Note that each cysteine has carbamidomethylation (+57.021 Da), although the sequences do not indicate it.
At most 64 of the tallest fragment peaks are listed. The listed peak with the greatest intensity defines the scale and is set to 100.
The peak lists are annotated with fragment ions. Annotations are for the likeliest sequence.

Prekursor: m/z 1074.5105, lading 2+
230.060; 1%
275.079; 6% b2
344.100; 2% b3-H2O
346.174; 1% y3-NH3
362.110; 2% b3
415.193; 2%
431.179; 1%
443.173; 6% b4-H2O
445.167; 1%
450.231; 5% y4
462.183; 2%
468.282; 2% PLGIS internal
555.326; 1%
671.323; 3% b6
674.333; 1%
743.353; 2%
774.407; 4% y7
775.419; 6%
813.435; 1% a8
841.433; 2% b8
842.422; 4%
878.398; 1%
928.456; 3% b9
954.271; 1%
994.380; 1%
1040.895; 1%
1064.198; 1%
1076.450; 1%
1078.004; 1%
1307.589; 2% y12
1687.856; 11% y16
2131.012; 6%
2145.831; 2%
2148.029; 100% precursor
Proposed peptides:
1. NCSVPLGISSETEPNISSTR - good
Modified residues: only the fixed ones | Formula: C87H146N26O35S | Theoretical neutral mass: 2147.0165 Da | Error: -4.7 ppm | Neutral mass: 2147.006 Da

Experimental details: The origin of the sample is Flavobacterium johnsoniae. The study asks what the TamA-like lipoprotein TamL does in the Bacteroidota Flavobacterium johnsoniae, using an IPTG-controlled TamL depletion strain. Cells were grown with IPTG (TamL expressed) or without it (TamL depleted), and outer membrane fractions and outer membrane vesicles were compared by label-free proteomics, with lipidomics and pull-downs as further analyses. Sample details: medium: CYE medium. Proteins were proteolysed with trypsin. Instrument for these spectra: timsTOF Pro.